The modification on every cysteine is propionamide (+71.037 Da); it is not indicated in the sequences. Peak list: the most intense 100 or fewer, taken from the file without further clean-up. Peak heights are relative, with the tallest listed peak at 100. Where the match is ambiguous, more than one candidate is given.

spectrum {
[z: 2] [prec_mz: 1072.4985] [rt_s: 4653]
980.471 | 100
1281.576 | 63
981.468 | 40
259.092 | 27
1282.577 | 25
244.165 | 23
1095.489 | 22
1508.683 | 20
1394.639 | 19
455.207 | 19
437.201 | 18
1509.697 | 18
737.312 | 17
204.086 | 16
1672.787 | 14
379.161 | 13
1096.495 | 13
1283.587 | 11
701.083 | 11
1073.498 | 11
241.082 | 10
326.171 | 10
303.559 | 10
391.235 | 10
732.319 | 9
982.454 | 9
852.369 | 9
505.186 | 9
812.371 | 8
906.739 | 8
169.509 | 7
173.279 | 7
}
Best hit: EELTYNIWDPAYEEFPK
P(correct): 0.99
Modified residues: none; Formula: C101H138N20O32; Calculated monoisotopic mass: 2142.9786 Da; Intensity explained: 77%; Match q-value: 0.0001; Source protein: Transporter (SLC6A19, G5E6L1); Protein's organism: Bos taurus; Residues the ladder does not order: L3-Y5, P10-A11, Y12-E14, P16-K17
Annotated peaks: b2-H2O at 241.08, y2 at 244.17, b2 at 259.09, int. TYN at 379.16, y3 at 391.24, b4-H2O at 455.21, b6-H2O at 732.32, int. PAYEEF at 737.31, y6 at 812.37, y8 at 980.47, y8 M+1 at 981.47, y9 at 1095.49, y9 M+1 at 1096.50, y10 at 1281.58, y10 M+1 at 1282.58, y10 M+2 at 1283.59, y11 at 1394.64, y12 at 1508.68, y12 M+1 at 1509.70

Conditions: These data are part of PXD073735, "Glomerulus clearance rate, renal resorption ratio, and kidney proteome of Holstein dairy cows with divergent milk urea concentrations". Sample from Bos taurus. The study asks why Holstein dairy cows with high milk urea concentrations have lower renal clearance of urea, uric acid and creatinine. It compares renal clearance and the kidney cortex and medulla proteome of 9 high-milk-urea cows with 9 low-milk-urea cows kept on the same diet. Sample conditions: strain: German Holstein; material: kidney cortex and medulla; medium: total mixed ration, 15% crude protein. The protease used was trypsin. The mass spectrometer used for acquisition was Q Exactive HF.